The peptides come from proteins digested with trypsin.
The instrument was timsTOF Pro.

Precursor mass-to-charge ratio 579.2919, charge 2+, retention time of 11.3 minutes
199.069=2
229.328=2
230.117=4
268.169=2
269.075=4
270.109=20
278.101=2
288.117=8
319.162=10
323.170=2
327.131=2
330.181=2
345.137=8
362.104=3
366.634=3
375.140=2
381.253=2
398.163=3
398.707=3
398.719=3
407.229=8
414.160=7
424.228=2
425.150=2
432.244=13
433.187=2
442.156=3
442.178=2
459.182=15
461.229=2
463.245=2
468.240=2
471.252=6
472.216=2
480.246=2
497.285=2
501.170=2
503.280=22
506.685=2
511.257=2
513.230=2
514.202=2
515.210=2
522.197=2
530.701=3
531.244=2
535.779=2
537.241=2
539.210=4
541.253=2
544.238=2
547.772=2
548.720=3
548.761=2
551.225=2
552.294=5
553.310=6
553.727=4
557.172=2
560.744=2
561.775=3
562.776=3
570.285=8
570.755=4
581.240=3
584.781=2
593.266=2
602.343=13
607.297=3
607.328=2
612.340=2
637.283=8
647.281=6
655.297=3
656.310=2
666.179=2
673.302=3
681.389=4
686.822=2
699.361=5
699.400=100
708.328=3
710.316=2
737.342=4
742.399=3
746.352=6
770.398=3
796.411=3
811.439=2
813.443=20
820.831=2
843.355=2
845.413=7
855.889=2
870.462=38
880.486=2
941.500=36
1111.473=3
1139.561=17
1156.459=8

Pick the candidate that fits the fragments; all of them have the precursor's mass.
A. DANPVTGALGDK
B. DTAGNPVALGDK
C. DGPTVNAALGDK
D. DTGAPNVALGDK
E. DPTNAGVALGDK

The peptide is DTAGNPVALGDK (B). Matched ions (b and y): 5 for A, 14 for B, 5 for C, 10 for D and 5 for E.

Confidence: 0.99
Fragment matches: b(2)-H2O (199.069), b(3)-H2O (270.109), b(3) (288.117), y(3) (319.162), b(4)-H2O (327.131), b(4) (345.137), y(8)-NH3++ (398.707), y(8)++ (407.229), y(4) (432.244), b(5)-NH3 (442.156), b(5) (459.182), y(10)++ (471.252), y(5) (503.280), b(6)-NH3 (539.210), prec-H2O++ (570.285), y(6) (602.343), b(7)-H2O (637.283), b(7) (655.297), y(7)-H2O (681.389), y(7) (699.400), b(8)-H2O (708.328), y(8)-NH3 (796.411), y(8) (813.443), y(9) (870.462), y(10) (941.500)